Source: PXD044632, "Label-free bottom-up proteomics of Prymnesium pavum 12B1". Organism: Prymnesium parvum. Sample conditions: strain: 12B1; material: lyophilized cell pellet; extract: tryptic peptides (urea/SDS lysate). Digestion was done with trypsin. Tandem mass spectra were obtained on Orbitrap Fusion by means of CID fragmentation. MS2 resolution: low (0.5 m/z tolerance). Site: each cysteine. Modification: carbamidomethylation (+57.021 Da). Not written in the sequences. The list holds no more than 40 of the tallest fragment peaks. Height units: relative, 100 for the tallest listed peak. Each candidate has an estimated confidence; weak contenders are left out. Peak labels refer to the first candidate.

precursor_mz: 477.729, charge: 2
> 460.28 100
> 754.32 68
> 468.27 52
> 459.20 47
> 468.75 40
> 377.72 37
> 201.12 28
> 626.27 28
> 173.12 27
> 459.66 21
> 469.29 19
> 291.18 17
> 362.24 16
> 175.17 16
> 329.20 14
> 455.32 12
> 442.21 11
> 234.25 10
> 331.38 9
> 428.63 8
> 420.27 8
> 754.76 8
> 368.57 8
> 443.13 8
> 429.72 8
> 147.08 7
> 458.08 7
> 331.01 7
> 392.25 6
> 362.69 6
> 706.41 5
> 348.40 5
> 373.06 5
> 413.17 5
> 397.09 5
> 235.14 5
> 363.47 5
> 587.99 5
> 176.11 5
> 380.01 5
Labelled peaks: y7 754.32; precursor-H2O^2+ 468.27; y7^2+ 377.72; b2 201.12; y6 626.27; a2 173.12; y3 291.18; b3 329.20; y2 234.25; y1 147.08; y4 392.25
Best match: SIQSM(+15.99)TGSK
Reliability: 99%
PTMs: oxidation on M5; Formula: C37H67N11O16S; Protein: Prohibitin (AB1Y20_017888, A0AB34JQD7); Location: 96-104; Protein's organism: Prymnesium parvum